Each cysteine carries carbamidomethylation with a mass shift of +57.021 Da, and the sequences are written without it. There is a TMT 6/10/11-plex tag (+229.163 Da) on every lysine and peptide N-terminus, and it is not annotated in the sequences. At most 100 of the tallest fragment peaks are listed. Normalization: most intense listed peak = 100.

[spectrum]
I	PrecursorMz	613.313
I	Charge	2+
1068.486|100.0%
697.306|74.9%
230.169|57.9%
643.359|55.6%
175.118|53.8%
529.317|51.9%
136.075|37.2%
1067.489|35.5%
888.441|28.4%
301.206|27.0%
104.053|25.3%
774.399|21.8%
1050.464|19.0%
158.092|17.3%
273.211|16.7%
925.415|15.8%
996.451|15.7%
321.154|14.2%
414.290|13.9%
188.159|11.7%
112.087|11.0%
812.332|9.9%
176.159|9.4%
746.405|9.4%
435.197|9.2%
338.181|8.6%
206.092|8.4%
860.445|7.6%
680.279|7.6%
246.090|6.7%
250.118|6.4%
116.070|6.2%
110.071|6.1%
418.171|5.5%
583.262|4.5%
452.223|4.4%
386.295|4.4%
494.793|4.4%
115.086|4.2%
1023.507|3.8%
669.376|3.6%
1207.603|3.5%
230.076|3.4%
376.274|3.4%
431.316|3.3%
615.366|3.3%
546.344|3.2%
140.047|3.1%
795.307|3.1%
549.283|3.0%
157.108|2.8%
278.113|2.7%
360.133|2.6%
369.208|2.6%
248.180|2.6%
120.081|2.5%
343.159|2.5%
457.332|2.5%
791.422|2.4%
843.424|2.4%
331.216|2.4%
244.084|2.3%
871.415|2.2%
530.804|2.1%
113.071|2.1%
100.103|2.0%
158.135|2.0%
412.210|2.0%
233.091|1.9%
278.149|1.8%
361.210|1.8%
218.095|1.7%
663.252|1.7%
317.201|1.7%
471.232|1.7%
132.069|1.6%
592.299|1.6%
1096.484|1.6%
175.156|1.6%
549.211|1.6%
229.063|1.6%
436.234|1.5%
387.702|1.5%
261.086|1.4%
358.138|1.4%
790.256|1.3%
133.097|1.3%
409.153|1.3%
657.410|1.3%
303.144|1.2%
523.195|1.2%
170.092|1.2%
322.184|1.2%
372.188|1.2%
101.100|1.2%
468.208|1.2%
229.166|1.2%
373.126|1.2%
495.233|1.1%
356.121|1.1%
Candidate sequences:
1) ALDNMNYR | 0.99
Bonds covered: 7 of 7
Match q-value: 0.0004
Species: Nematostella vectensis
Precursor neutral mass: 1224.611 Da
Interpreted peaks:
| m/z | ion |
|---|---|
| 104.053 | Imm-M |
| 112.087 | Imm-R-NH3 |
| 136.075 | Imm-Y |
| 157.108 | y1-H2O+ |
| 158.092 | y1-NH3+ |
| 175.118 | y1+ |
| 218.095 | int(NM-CO) |
| 230.076 | int(DN) |
| 230.169 | tag ion |
| 246.090 | int(NM) |
| 250.118 | int(NY-CO) |
| 273.211 | a1+ |
| 278.113 | int(NY) |
| 301.206 | b1+ |
| 321.154 | y2-NH3+ |
| 338.181 | y2+ |
| 343.159 | int(LDN) |
| 360.133 | int(NMN) |
| 386.295 | a2+ |
| 409.153 | int(MNY) |
| 414.290 | b2+ |
| 435.197 | y3-NH3+ |
| 452.223 | y3+ |
| 523.195 | int(NMNY) |
| 529.317 | b3+ |
| 583.262 | y4+ |
| 615.366 | a4+ |
| 643.359 | b4+ |
| 680.279 | y5-NH3+ |
| 697.306 | y5+ |
| 746.405 | a5+ |
| 774.399 | b5+ |
| 795.307 | y6-NH3+ |
| 812.332 | y6+ |
| 860.445 | a6+ |
| 871.415 | b6-NH3+ |
| 888.441 | b6+ |
| 925.415 | y7+ |

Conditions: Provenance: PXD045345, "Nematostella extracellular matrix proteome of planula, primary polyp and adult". The sample analysed here came from Nematostella vectensis. The sample: material: decellularized mesoglea (extracellular matrix). The protein sample was treated with trypsin for digestion. Mass spectrometer: Q Exactive.